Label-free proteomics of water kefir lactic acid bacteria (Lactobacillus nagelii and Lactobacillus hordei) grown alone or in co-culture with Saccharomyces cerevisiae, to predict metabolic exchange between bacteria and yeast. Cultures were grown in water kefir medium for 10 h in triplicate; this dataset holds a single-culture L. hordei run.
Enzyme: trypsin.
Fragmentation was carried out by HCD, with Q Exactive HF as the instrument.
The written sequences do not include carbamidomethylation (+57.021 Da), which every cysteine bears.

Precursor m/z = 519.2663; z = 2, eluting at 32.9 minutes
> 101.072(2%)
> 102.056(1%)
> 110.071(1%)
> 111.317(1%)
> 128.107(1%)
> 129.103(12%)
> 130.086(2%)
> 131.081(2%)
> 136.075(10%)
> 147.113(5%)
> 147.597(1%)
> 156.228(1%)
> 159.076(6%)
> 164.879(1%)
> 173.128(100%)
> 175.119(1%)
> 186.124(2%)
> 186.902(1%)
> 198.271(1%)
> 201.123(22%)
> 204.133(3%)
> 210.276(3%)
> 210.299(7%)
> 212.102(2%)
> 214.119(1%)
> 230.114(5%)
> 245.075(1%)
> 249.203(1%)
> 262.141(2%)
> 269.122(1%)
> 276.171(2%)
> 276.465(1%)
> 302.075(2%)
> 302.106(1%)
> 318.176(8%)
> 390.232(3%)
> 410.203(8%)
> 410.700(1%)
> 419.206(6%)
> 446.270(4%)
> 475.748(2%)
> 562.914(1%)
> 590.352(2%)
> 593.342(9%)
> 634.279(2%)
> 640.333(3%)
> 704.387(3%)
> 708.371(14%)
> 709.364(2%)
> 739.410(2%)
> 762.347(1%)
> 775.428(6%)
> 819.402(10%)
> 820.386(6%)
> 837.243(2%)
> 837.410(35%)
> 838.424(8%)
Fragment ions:
- 147.11: y1
- 204.13: y2
- 318.18: y3
- 446.27: y4
- 593.34: y5
- 708.37: y6
- 837.41: y7
- 419.21: y7++
- 475.75: y8++
- 201.12: b2
- 129.10: y1-H2O
- 130.09: y1-NH3
- 186.12: y2-H2O
- 819.40: y7-H2O
- 820.39: y7-NH3
- 410.20: y7-H2O++
- 410.70: y7-NH3++
- 173.13: a2
- 245.08: internal ED
- 276.17: internal FK
- 102.06: imm. E
Proposed peptides: {"SIEDFKNGK": 0.99}
Mods: none
Elemental formula: C45H72N12O16
Theoretical neutral mass: 1036.5189 Da
Mass error: -0.8 ppm
Explained intensity: 74%
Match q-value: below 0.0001
Precursor neutral mass: 1036.518 Da
Residues whose order the peaks leave open: none